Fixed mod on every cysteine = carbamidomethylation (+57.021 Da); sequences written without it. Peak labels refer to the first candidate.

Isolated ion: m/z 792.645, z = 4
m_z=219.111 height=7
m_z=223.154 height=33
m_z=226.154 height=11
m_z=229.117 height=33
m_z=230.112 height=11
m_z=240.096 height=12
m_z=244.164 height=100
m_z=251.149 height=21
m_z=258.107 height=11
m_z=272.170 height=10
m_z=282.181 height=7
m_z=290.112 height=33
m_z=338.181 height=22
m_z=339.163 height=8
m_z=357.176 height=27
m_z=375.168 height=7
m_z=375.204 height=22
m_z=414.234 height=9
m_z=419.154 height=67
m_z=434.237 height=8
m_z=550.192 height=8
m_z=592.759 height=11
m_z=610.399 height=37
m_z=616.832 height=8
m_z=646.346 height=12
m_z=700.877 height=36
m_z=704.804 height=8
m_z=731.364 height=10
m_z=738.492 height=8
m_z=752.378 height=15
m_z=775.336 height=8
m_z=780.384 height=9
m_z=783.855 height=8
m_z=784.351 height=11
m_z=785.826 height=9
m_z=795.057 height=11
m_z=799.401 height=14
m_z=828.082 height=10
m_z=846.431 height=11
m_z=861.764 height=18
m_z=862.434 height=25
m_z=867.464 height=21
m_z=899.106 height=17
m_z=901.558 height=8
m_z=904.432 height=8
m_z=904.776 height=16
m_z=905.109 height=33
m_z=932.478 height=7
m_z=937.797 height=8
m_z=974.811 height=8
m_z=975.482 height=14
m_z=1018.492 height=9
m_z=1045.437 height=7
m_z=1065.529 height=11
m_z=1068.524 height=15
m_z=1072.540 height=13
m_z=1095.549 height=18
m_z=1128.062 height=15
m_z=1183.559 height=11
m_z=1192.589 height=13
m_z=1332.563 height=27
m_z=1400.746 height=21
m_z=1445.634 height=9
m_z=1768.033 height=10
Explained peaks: 229.117 is b2+; 272.170 is y2+; 282.181 is int(ALP); 339.163 is b3-H2O+; 357.176 is b3+; 610.399 is y5+; 616.832 is y10++; 700.877 is y12++; 738.492 is y6+; 795.057 is y21+++; 828.082 is y22+++; 861.764 is y23+++; 901.558 is y7+; 904.776 is y24+++; 905.109 is y24+++ isotope; 937.797 is y25+++; 1183.559 is y21-NH3++; 1400.746 is y12+
Best hit: VEQVETVEGCSHEVALPASDEYKPLKPR
Certainty: 90%
Close rivals: none
Modifications: only the fixed ones
Molecular formula: C137H219N37O47S
Monoisotopic mass: 3166.5605 Da
Share of listed intensity explained: 29%
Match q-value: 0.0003
Species: Sparus aurata
Measured neutral mass: 3166.551 Da

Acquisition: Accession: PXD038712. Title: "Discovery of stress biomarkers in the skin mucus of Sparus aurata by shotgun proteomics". Source species: Sparus aurata. Digestion: trypsin. Spectra from Q Exactive.